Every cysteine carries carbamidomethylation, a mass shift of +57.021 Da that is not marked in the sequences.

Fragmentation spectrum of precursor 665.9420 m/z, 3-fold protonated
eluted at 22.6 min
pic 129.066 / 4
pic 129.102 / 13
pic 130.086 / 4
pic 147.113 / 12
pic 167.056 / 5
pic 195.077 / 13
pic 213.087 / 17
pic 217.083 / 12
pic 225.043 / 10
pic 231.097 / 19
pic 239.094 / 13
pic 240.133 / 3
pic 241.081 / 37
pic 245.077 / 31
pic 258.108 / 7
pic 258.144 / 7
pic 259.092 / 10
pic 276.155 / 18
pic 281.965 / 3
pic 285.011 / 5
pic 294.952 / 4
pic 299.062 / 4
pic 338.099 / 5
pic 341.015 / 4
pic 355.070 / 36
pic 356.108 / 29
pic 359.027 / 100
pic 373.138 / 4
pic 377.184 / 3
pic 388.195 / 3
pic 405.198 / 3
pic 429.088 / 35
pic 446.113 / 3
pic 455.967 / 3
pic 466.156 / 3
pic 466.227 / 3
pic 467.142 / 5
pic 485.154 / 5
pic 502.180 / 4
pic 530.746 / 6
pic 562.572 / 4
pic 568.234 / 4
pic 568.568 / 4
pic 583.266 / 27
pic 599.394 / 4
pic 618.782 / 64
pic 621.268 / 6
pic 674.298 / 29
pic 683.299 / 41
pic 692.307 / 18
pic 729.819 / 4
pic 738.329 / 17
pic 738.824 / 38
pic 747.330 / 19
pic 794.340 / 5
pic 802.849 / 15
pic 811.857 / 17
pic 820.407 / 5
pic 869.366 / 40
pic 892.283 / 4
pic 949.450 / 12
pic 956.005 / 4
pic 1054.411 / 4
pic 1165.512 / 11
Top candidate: EEDEQEASEEKASEEEK (prob. 0.99)
Mods: none
Formula: C78H122N20O41
Monoisotopic mass: 1994.8076 Da
Matched intensity: 65%
Bonds covered: 13 of 16
Precursor neutral mass: 1994.804 Da
Order not fixed by the main ion series: S8-E9, S13-E14
Interpreted peaks:
pic 129.066 / 4 (none)
pic 129.102 / 13 (y1-H2O+)
pic 130.086 / 4 (y1-NH3+)
pic 147.113 / 12 (y1+)
pic 167.056 / 5 (none)
pic 195.077 / 13 (none)
pic 213.087 / 17 (none)
pic 217.083 / 12 (SE internal)
pic 225.043 / 10 (none)
pic 231.097 / 19 (a2+)
pic 239.094 / 13 (none)
pic 240.133 / 3 (none)
pic 241.081 / 37 (b2-H2O+)
pic 245.077 / 31 (ED internal)
pic 258.108 / 7 (EQ internal)
pic 258.144 / 7 (y2-H2O+)
pic 259.092 / 10 (b2+)
pic 276.155 / 18 (y2+)
pic 281.965 / 3 (none)
pic 285.011 / 5 (none)
pic 294.952 / 4 (none)
pic 299.062 / 4 (none)
pic 338.099 / 5 (none)
pic 341.015 / 4 (none)
pic 355.070 / 36 (none)
pic 356.108 / 29 (b3-H2O+)
pic 359.027 / 100 (none)
pic 373.138 / 4 (DEQ internal)
pic 377.184 / 3 (none)
pic 388.195 / 3 (none)
pic 405.198 / 3 (y3+)
pic 429.088 / 35 (none)
pic 446.113 / 3 (none)
pic 455.967 / 3 (none)
pic 466.156 / 3 (none)
pic 466.227 / 3 (y8-H2O++)
pic 467.142 / 5 (none)
pic 485.154 / 5 (b4-H2O+)
pic 502.180 / 4 (EDEQ internal)
pic 530.746 / 6 (y9-H2O++)
pic 562.572 / 4 (none)
pic 568.234 / 4 (none)
pic 568.568 / 4 (none)
pic 583.266 / 27 (y10++)
pic 599.394 / 4 (none)
pic 618.782 / 64 (y11++)
pic 621.268 / 6 (y5+)
pic 674.298 / 29 (y6-H2O+)
pic 683.299 / 41 (y12++)
pic 692.307 / 18 (y6+)
pic 729.819 / 4 (none)
pic 738.329 / 17 (y13-H2O++)
pic 738.824 / 38 (y13-NH3++)
pic 747.330 / 19 (y13++)
pic 794.340 / 5 (none)
pic 802.849 / 15 (y14-H2O++)
pic 811.857 / 17 (y14++)
pic 820.407 / 5 (y7+)
pic 869.366 / 40 (y15++)
pic 892.283 / 4 (none)
pic 949.450 / 12 (y8+)
pic 956.005 / 4 (none)
pic 1054.411 / 4 (none)
pic 1165.512 / 11 (y10+)

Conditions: organism=Homo sapiens. The peptide ions were fragmented by HCD.